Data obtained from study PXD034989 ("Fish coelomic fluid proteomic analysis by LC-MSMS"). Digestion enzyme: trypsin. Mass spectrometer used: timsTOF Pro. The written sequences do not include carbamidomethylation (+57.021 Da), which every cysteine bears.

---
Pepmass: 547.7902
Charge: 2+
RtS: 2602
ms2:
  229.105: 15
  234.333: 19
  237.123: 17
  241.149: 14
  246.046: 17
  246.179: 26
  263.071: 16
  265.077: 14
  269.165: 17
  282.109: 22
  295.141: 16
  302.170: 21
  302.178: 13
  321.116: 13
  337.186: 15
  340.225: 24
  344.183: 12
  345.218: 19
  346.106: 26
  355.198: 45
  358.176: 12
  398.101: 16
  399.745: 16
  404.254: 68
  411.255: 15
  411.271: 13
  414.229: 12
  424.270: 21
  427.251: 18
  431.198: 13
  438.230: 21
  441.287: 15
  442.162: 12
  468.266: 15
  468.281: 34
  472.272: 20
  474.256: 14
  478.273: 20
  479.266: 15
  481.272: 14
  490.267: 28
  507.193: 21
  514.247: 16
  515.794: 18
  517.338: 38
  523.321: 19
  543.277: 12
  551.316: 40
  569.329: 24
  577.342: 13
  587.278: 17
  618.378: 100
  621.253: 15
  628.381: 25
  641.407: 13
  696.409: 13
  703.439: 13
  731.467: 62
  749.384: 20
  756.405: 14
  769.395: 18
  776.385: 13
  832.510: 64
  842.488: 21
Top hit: DM[Oxidation]TITLSAVK
Reliability: secure
Elemental formula: C46H83N11O17S; Monoisotopic mass: 1093.5689 Da; Explained intensity: 32%; Backbone bonds with an ion: 6 of 9; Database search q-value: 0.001; From protein: Serpin peptidase inhibitor, clade G (C1 inhibitor), member 1 (LOC115202105, A0A674BIZ3); Order not shown by the fragments: D1-M2, S7-A8, V9-K10
Peak annotations:
y6: 618.378
y4: 404.254
y8: 832.510
y7: 731.467
y5: 517.338
y2: 246.179
b3-H2O: 346.106
int TLS: 302.170
parent-CH4SO²⁺: 515.794
b2: 263.071
y9-H2O²⁺: 481.272